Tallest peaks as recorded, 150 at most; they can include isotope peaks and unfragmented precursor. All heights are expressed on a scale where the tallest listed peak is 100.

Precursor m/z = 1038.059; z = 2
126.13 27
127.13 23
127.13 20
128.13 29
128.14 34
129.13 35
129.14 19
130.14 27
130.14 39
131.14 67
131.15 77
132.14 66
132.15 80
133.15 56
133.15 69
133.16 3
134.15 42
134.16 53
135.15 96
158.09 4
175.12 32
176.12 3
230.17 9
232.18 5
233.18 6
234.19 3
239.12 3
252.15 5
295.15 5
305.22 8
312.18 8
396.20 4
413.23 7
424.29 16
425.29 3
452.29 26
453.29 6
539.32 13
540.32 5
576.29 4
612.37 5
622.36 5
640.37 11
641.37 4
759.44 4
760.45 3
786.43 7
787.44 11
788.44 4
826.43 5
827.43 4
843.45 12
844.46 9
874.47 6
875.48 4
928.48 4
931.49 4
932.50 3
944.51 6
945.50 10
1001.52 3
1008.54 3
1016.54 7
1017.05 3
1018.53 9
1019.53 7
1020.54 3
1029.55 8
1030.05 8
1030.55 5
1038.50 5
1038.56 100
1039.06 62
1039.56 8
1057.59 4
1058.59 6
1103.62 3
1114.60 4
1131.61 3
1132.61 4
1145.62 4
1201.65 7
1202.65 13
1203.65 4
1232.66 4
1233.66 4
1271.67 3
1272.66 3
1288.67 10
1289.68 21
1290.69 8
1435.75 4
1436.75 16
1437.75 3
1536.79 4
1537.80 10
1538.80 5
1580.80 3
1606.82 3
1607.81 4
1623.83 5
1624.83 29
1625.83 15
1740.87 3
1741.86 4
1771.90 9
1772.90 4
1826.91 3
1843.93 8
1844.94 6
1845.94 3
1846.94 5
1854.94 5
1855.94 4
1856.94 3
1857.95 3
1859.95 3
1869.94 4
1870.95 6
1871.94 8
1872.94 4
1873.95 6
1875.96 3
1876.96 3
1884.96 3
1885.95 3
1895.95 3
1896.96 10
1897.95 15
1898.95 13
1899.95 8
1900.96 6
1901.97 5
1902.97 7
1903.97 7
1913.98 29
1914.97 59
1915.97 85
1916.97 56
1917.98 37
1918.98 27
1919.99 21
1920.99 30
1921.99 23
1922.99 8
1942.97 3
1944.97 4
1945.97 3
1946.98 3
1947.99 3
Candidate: [+304.2071]-FSTFSGSITGPLYTHR
Assignment confidence: very strong, 99%
Other possibilities: n/a
Modifications: a TMTpro tag on the N-terminus | Chemical formula: C89[13C]7H144N22[15N]2O27 | Explained intensity: 57% | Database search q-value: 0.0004 | Protein match: Neurofilament medium polypeptide (Nefm, P08553) | Residues: 410-425 | Residues the ladder does not order: P11-L12
Peak identities:
reporter ion	126.13
reporter ion	127.13
reporter ion	127.13
reporter ion	128.13
reporter ion	128.14
reporter ion	129.13
reporter ion	129.14
reporter ion	130.14
reporter ion	130.14
reporter ion	131.14
reporter ion	131.15
reporter ion	132.14
reporter ion	132.15
reporter ion	133.15
reporter ion	133.15
reporter ion	133.16
reporter ion	134.15
reporter ion	134.16
reporter ion	135.15
y1-NH3	158.09
y1	175.12
y1+i	176.12
y2-NH3	295.15
intact tag	305.22
y2	312.18
y3-NH3	396.20
y3	413.23
a1	424.29
a1+i	425.29
b1	452.29
b1+i	453.29
b2	539.32
b2+i	540.32
y4	576.29
a3	612.37
b3-H2O	622.36
b3	640.37
b3+i	641.37
a4	759.44
a4+i	760.45
y6	786.43
b4	787.44
b4+i	788.44
y7-NH3	826.43
y7-NH3+i	827.43
y7	843.45
y7+i	844.46
b5	874.47
b5+i	875.48
b6	931.49
b6+i	932.50
y8	944.51
b7	1018.53
b7+i	1019.53
b7+2i	1020.54
precursor-NH3^2	1029.55
precursor-NH3^2+i	1030.05
precursor-NH3^2+2i	1030.55
y9	1057.59
a8	1103.62
b8	1131.61
b8+i	1132.61
y11	1201.65
b9	1232.66
b9+i	1233.66
b10-H2O	1271.67
b10-H2O+i	1272.66
y12	1288.67
b10	1289.68
b10+i	1290.69
y13	1435.75
y14	1536.79
y15	1623.83

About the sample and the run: Organism: Mus musculus. Sample details: run type: fraction series; material: neocortex; fraction: basic pH fraction 30. Proteins were proteolysed with trypsin. The measurements used Orbitrap Exploris 480 as the mass spectrometer and HCD for fragmentation.